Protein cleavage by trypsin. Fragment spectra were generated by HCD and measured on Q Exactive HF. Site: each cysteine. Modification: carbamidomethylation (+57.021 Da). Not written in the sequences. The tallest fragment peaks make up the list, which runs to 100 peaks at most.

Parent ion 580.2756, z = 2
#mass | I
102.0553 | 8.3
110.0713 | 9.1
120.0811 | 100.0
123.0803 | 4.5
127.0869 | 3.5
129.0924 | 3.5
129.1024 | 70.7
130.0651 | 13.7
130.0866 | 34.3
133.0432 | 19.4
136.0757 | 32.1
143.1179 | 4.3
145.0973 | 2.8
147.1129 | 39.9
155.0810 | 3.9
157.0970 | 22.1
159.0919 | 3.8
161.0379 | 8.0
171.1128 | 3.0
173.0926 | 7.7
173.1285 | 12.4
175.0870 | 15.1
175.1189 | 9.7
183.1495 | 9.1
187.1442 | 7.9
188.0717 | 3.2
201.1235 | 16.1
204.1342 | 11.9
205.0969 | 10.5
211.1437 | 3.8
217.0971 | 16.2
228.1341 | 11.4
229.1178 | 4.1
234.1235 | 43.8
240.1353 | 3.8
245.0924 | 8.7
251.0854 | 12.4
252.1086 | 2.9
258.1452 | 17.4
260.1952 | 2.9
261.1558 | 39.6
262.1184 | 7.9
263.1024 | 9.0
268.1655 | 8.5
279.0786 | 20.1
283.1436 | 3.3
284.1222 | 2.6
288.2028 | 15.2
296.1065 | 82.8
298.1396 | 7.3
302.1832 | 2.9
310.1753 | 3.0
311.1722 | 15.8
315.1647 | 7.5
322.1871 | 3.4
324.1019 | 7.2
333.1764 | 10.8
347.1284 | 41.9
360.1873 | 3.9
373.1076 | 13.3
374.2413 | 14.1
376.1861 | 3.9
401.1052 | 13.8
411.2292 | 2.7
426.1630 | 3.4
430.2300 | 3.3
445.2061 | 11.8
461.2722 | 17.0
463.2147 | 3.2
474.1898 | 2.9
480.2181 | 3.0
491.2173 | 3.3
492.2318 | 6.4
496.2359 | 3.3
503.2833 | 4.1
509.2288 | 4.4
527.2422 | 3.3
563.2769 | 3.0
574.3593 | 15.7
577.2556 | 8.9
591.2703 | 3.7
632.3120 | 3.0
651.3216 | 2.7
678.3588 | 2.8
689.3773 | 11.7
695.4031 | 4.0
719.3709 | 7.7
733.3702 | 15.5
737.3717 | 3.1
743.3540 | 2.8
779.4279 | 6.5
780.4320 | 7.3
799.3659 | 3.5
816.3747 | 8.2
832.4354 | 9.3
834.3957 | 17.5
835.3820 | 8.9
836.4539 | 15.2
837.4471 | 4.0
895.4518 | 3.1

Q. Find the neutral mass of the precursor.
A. M = (m/z − 1.00728) × 2 = 1158.537 Da.

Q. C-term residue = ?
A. Lysine, symbol K.

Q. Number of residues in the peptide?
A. Length: 10 residues.

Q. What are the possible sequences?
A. CYFDISIGGK
Est. probability: 99%
Also possible: nothing close

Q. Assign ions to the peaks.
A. 120.08 = immonium F, 129.10 = y1-H2O, 130.09 = y1-NH3, 133.04 = a1, 136.08 = immonium Y, 147.11 = y1, 204.13 = y2, 228.13 = internal IGG, 240.14 = internal SIG-H2O, 258.15 = internal SIG, 261.16 = y3, 296.11 = a2, 315.16 = internal SIGG, 324.10 = b2, 374.24 = y4, 376.19 = internal FDI, 426.16 = internal YFD, 461.27 = y5, 574.36 = y6, 689.38 = y7, 836.45 = y8

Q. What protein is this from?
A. Peptidyl-prolyl cis-trans isomerase (PHATRDRAFT_43152, B7FQT3), residues 6 to 15.